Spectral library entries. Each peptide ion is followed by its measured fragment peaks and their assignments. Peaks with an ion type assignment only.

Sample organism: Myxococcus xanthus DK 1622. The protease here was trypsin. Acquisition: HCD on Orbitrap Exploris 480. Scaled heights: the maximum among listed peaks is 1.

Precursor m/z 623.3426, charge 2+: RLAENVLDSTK
335.19(0.808) y3
450.22(0.227) y4
456.25(0.143) b8(2+)
614.34(0.560) p-H2O(2+)
614.84(0.708) p-NH3(2+)
683.39(0.496) b6
796.47(0.383) b7
911.49(1.000) b8
998.52(0.323) b9
1071.57(0.146) y10-H2O
1099.58(0.328) b10
How sure: 99%

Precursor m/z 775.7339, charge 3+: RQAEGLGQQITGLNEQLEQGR
314.15(0.066) int GQQ
356.20(0.078) b3
356.69(0.113) b7(2+)
360.20(0.262) y3
420.72(0.157) b8(2+)
475.74(0.094) b9-H2O(2+)
476.24(0.077) b9-NH3(2+)
484.75(0.576) b9(2+)
489.24(0.342) y4
532.29(0.065) b10-H2O(2+)
541.29(0.194) b10(2+)
542.27(0.130) b5
582.81(0.062) b11-H2O(2+)
583.31(0.087) b11-H2O(2+) isotope
591.82(0.213) b11(2+)
602.33(0.249) y5
611.32(0.144) b12-H2O(2+)
620.33(0.104) b12(2+)
622.82(0.092) y11(2+)
655.35(0.561) b6
667.86(0.196) b13-H2O(2+)
712.37(0.206) b7
730.38(0.308) y6
798.41(0.102) b15(2+)
812.43(0.307) a8
840.43(0.430) b8
859.43(0.283) y7
956.44(0.094) y8-NH3
968.49(0.669) b9
973.47(0.603) y8
1053.58(0.093) a10
1081.58(0.291) b10
1086.55(0.144) y9
1126.55(0.091) y10-NH3
1143.58(0.657) y10
1182.62(0.118) b11
1227.60(0.142) y11-NH3
1239.64(0.131) b12
1244.63(1.000) y11
1352.73(0.089) b13
1357.71(0.190) y12
How sure: 99%

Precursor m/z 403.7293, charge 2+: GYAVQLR
258.17(0.015) y4(2+)
271.18(0.028) y2-NH3
288.20(0.072) y2
292.13(0.112) b3
299.17(0.031) int AVQ
394.73(0.032) p-H2O(2+)
398.25(0.015) y3-H2O
399.24(0.035) y3-NH3
416.26(0.258) y3
515.33(0.359) y4
569.34(0.016) y5-NH3
586.37(1.000) y5
How sure: 99%

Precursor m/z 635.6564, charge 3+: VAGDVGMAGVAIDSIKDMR
306.16(1.000) y2
315.17(0.236) a4
343.16(0.626) b4
602.82(0.323) y11(2+)
638.34(0.378) y12(2+)
703.87(0.158) y13(2+)
732.37(0.917) y14(2+)
749.40(0.270) y6
781.92(0.447) y15(2+)
864.42(0.480) y7
867.93(0.428) y17(2+)
903.44(0.367) y18(2+)
977.51(0.473) y8
1048.54(0.862) y9
1204.64(0.439) y11
1275.69(0.195) y12
How sure: 99%